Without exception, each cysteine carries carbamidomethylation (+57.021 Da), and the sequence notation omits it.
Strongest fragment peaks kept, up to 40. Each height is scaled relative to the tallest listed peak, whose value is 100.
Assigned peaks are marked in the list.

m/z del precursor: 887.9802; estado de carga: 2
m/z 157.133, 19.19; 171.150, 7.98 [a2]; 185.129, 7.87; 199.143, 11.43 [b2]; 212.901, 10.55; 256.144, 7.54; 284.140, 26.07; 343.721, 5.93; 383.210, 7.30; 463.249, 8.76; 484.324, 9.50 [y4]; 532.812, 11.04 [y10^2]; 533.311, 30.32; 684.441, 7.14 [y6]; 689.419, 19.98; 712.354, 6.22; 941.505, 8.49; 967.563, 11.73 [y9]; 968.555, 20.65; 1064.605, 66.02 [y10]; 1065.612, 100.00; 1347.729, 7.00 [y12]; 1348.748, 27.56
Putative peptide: VVGGDPWPPADTVPLVR (confidence 90%)
Modified residues: none; Elemental formula: C82H127N21O23; Precursor neutral mass: 1773.946 Da; Order not shown by the fragments: G3-D5, P6-W7, P9-D11, T12-V13, P14-R17

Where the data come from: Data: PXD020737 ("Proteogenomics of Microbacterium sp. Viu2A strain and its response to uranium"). The sample derives from Microbacterium sp. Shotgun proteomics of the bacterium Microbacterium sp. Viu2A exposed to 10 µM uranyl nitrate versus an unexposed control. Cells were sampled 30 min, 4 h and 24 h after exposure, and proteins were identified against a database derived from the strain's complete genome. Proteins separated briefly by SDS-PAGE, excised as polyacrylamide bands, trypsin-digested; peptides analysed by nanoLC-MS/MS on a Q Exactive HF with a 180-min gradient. Experimental condition: strain: Viu2A. Digested with trypsin. Recorded on Q Exactive HF.